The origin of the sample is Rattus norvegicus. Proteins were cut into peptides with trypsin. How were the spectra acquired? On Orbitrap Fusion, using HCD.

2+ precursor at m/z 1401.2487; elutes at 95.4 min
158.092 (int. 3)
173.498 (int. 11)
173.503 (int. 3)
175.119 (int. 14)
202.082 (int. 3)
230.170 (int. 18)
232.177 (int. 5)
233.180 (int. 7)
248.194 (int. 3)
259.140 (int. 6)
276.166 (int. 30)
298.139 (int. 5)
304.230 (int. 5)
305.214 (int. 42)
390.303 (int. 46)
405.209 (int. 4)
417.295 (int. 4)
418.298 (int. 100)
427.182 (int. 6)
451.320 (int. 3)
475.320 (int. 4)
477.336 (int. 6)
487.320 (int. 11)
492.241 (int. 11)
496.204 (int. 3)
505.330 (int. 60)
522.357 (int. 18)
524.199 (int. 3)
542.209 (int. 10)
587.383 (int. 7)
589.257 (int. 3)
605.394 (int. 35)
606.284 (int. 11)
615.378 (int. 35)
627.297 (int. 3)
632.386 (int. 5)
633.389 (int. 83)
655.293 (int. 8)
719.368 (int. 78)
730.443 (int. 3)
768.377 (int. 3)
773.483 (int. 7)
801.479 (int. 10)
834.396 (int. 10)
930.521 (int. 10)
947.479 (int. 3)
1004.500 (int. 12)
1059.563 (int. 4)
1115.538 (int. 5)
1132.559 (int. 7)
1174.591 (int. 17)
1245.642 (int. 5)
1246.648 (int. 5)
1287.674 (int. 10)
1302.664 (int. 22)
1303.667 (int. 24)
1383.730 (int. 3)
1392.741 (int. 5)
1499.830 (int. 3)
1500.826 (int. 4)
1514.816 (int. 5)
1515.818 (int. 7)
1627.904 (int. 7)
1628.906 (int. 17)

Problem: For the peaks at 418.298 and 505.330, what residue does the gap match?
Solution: The gap equals 87.032 and corresponds to serine (S), which has a residue mass of 87.032.

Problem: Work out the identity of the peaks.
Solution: 175.119 is y1 +R, 276.166 is y2 +T, 405.209 is y3 +E, 492.241 is y4 +S, 606.284 is y5 +N, 719.368 is y6 +L, 834.396 is y7 +D, 947.479 is y8 +L, 1004.500 is y9 +G, 1132.559 is y10 +Q, 1245.642 is y11 +L, 1302.664 is y12 +G, 1514.816 is y14 +IV, 1627.904 is y15 +L, 418.298 is b1 +[+304.2071]-L, 505.330 is b2 +S, 633.389 is b3 +Q, 730.443 is b4 +P, 801.479 is b5 +A, 930.521 is b6 +E, 1059.563 is b7 +E, 1174.591 is b8 +D, 1287.674 is b9 +L, 1499.830 is b11 +IV, 158.092 is y1-NH3, 259.140 is y2-NH3, 589.257 is y5-NH3, 1115.538 is y10-NH3, 487.320 is b2-H2O, 615.378 is b3-H2O, 1383.730 is b10-NH3, 390.303 is a1, 477.336 is a2, 605.394 is a3, 773.483 is a5, 1392.741 is precursor-NH3++, 202.082 is int(NS), 298.139 is int(PAE), 427.182 is int(PAEE), 542.209 is int(PAEED), 655.293 is int(PAEEDL), 305.214 is whole tag, 1246.648 is y11 M+1, 1303.667 is y12 M+1, 1500.826 is b11 M+1, 1515.818 is y14 M+1

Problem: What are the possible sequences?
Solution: [+304.2071]-LSQPAEEDLIVGLQGLDLNSETR
ID confidence: 0.99

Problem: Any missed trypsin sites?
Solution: Count: 0.

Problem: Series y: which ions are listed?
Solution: y1, y2, y3, y4, y5, y6, y7, y8, y9, y10, y11, y12, y14 and y15.

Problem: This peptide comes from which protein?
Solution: Protein deacetylase HDAC6 (Hdac6, A0A8I6GM68), residues 58 to 80.

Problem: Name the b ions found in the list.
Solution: b1, b2, b3, b4, b5, b6, b7, b8, b9 and b11.